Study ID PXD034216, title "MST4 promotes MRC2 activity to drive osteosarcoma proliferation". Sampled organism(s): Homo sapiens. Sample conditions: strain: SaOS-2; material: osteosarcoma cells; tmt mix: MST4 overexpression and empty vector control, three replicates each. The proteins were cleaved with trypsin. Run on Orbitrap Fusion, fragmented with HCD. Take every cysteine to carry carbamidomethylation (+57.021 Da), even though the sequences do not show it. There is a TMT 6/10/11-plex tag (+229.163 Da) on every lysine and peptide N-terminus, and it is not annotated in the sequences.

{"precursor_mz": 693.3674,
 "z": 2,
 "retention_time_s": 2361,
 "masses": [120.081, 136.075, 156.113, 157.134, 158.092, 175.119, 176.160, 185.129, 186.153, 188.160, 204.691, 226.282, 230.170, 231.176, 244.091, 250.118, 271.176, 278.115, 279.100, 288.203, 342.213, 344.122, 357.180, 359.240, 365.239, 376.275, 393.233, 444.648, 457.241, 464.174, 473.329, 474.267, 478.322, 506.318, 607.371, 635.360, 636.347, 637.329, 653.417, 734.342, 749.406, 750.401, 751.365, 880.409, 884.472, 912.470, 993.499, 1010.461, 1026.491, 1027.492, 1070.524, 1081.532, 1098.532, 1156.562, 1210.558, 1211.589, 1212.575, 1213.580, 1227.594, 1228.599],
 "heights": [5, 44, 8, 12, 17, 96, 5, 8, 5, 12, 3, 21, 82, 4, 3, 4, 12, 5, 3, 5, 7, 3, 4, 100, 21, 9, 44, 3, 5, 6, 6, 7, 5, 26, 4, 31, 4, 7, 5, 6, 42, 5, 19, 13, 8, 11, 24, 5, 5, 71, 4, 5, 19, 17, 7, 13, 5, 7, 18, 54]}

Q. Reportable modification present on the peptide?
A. Nope.

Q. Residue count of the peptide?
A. Residues: 9.

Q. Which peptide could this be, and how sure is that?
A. YLENYDAIR
Match confidence: 0.99
Not ruled out: nothing close

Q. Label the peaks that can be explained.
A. y1 at 175.119 | y2 at 288.203 | y3 at 359.240 | y4 at 474.267 | y5 at 637.329 | y6 at 751.365 | y7 at 880.409 | y8 at 993.499 | b1 at 393.233 | b2 at 506.318 | b3 at 635.360 | b4 at 749.406 | b5 at 912.470 | b6 at 1027.492 | b7 at 1098.532 | y1-NH3 at 158.092 | y2-NH3 at 271.176 | y3-NH3 at 342.213 | y4-NH3 at 457.241 | y6-NH3 at 734.342 | b6-NH3 at 1010.461 | a1 at 365.239 | a2 at 478.322 | a5 at 884.472 | AI-CO internal at 157.134 | AI internal at 185.129 | EN internal at 244.091 | NY-CO internal at 250.118 | NY internal at 278.115 | YD internal at 279.100 | NYDA internal at 464.174 | immonium Y at 136.075 | cleaved tag at 230.170

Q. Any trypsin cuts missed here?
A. Zero missed sites.

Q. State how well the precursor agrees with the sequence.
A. m/z (calc) = 693.3668; error = +0.9 ppm.

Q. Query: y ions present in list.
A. y1, y2, y3, y4, y5, y6, y7 and y8.

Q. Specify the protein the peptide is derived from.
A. Ubiquitin carboxyl-terminal hydrolase isozyme L3 (UCHL3, P15374), residues 137 to 145.